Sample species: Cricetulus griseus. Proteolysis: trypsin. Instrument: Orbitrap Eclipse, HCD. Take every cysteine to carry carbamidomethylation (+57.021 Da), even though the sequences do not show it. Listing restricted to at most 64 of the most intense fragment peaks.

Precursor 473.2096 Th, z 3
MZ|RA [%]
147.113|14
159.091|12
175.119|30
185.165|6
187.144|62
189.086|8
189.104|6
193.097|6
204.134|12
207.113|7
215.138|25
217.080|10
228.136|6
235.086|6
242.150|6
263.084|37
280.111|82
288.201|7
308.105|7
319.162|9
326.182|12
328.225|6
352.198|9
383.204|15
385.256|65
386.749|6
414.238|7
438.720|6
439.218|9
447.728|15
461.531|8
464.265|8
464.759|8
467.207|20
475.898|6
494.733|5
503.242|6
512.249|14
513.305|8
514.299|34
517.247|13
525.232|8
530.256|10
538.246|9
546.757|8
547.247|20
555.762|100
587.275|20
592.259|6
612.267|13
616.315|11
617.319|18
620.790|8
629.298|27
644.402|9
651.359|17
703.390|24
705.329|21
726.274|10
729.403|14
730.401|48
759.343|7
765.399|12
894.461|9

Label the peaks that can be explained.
{"175.119": "y1", "189.086": "int(SE-CO)", "217.080": "int(SE)", "280.111": "a2", "288.201": "y2", "308.105": "b2", "326.182": "y5²⁺", "383.204": "y6²⁺", "385.256": "y3", "438.720": "y7-H2O²⁺", "439.218": "y7-NH3²⁺", "447.728": "y7²⁺", "467.207": "precursor-H2O³⁺", "503.242": "y8-H2O²⁺", "512.249": "y8²⁺", "514.299": "y4", "546.757": "y9-H2O²⁺", "547.247": "y9-NH3²⁺", "555.762": "y9²⁺", "620.790": "y10-NH3²⁺", "629.298": "y10²⁺", "651.359": "y5", "765.399": "y6"}

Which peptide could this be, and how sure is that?
CFSEENHEPLR
ID confidence: 99%

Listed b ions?
b2.

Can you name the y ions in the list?
y1, y2, y3, y4, y5, y6, y7, y8, y9 and y10.

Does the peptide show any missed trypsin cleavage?
None.